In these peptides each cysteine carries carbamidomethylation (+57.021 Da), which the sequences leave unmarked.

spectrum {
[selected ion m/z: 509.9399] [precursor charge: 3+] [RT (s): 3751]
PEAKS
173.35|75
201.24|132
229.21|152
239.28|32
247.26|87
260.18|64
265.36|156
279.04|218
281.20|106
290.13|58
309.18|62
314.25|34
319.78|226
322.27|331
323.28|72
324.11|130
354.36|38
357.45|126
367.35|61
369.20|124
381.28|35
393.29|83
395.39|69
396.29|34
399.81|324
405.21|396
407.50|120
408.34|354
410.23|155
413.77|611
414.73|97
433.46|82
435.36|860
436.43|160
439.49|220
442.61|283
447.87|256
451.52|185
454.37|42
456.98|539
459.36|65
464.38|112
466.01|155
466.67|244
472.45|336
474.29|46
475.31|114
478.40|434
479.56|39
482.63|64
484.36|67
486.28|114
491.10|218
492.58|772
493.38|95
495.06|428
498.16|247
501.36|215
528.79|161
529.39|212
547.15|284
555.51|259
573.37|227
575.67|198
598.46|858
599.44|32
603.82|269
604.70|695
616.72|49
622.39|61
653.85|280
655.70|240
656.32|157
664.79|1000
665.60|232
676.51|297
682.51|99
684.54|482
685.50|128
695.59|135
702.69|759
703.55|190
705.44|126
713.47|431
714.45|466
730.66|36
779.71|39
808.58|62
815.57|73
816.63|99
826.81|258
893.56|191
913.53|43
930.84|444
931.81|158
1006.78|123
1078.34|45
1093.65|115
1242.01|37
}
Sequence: SLGTLTEIDYLFR
Confidence: 99%
Could also be: none
Theoretical neutral mass: 1526.7981 Da | Error: -0.1 ppm | Bond coverage: 8 of 12 | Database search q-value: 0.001 | Precursor neutral mass: 1526.798 Da | Termini: one end was not made by the enzyme | Order taken from the database: S1-L2, G3-L5, F12-R13
Labelled peaks: 173.35: a2 | 201.24: b2 | 322.27: y2 | 357.45: y5^2 | 408.34: b8^2 | 413.77: y6^2 | 435.36: y3 | 436.43: y3 iso1 | 454.37: b5-H2O | 456.98: b9-H2O^2 | 466.01: b9^2 | 472.45: b5 | 478.40: y7^2 | 528.79: y8^2 | 573.37: b6 | 598.46: y4 | 599.44: y4 iso1 | 664.79: y11^2 | 713.47: y5 | 808.58: y6-H2O | 815.57: b8 | 1093.65: b10

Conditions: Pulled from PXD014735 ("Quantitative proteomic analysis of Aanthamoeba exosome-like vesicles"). Derived from Acanthamoeba castellanii. Recorded for this sample: strain: ATCC 30010; material: extracellular vesicles from culture supernatant; medium: PYG medium (proteose peptone yeast extract glucose); extract: exosome-like vesicle protein, trypsin digest, desalted. Enzyme: trypsin. Precursors were fragmented using CID; instrument: LTQ Orbitrap. Fragment m/z values are accurate only to about 0.5.